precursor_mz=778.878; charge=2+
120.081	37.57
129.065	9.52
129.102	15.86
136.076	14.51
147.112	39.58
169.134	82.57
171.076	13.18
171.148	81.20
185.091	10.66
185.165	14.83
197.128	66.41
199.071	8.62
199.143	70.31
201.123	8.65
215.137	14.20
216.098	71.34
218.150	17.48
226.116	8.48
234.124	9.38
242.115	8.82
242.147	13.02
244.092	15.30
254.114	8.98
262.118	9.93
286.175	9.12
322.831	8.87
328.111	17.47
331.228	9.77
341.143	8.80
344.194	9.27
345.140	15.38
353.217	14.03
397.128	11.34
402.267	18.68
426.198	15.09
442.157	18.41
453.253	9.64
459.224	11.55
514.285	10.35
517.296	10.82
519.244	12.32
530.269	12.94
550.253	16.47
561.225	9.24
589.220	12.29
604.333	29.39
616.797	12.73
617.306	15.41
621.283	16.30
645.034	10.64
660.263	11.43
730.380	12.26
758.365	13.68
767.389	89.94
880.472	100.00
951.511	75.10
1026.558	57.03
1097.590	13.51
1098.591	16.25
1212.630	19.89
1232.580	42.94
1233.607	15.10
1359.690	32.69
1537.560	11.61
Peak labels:
immonium F 120.081
y1-H2O+ 129.102
immonium Y 136.076
y1+ 147.112
b2-NH3+ 199.071
y2-NH3+ 201.123
b2+ 216.098
y2+ 218.150
int(NF-CO) 234.124
int(NE) 244.092
int(NF) 262.118
b3-NH3+ 328.111
y3+ 331.228
b3+ 345.140
y4+ 402.267
b4-NH3+ 442.157
y5+ 517.296
b5-NH3+ 589.220
y6+ 604.333
b6-NH3+ 660.263
y7+ 767.389
y8+ 880.472
y9+ 951.511
y10+ 1098.591
y11+ 1212.630
Best match: TNENFAIYSDALAK, 0.99
Explained intensity: 46%
Backbone bonds with an ion: 12 of 13
Organism: Saccharomyces cerevisiae
Order taken from the database: T1-N2

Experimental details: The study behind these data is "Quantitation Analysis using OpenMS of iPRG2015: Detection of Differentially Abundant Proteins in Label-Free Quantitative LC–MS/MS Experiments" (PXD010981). Organism(s): Saccharomyces cerevisiae. The sample: strain: S288c (ATCC 204508); material: tryptic digest of whole cells with spiked-in protein digests; spike-in mixture: sample 1. The sample was digested using trypsin. Recorded with HCD fragmentation (instrument: Q Exactive).